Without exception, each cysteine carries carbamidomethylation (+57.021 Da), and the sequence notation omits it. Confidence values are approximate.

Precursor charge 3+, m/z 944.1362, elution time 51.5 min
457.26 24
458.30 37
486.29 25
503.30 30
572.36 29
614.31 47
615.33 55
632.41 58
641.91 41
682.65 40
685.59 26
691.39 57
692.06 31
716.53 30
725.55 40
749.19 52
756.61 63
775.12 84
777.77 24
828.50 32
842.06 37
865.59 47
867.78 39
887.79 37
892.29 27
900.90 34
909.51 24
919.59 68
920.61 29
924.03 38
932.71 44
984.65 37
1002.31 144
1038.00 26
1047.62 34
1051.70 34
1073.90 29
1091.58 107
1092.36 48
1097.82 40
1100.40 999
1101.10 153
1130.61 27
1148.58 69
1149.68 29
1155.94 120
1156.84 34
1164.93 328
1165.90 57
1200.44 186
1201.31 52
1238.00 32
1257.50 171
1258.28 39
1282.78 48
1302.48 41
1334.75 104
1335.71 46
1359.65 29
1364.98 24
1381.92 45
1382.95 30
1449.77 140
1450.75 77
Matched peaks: y3 = 457.26 | y4 = 572.36 | y5 = 685.59 | y6 = 756.61 | y7 = 919.59 | y8 = 1047.62 | y9 = 1148.58 | y11 = 1334.75 | y12 = 1449.77 | y12²⁺ = 725.55 | y13²⁺ = 775.12 | y16²⁺ = 924.03 | y17²⁺ = 1002.31 | y18²⁺ = 1051.70 | y19²⁺ = 1100.40 | y20²⁺ = 1164.93 | y21²⁺ = 1200.44 | y22²⁺ = 1257.50 | b5 = 503.30 | b6 = 632.41 | b8 = 828.50 | b9 = 984.65 | b10 = 1097.82 | b12 = 1282.78 | b12²⁺ = 641.91 | b13 = 1381.92 | b14²⁺ = 749.19 | b16²⁺ = 842.06 | y20-H2O²⁺ = 1155.94 | b5-NH3 = 486.29 | y7+i = 920.61 | y9+i = 1149.68 | y11+i = 1335.71 | b13+i = 1382.95 | y12+i = 1450.75
Putative IDs: {"LGFNAEPVRLGQVN(+0.98)GETQYALDYFK": "very likely, 95%"}
Formula: C129H192N32O40
Monoisotopic mass: 2829.3974 Da
Precursor mass error: -3.7 ppm
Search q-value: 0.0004
Protein match: Manganese-dependent inorganic pyrophosphatase (ppaC, P37487)
Neutral mass: 2829.387 Da

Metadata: The material is from Bacillus subtilis subsp. subtilis str. 168. Conditions of this sample: strain: 168 trp+; material: cells (intracellular proteins); extract: Lys-C digest; method: LTQ Orbitrap Elite, CID. Fragmentation technique: CID. Fragments were measured at unit resolution, so match them within 0.5 m/z.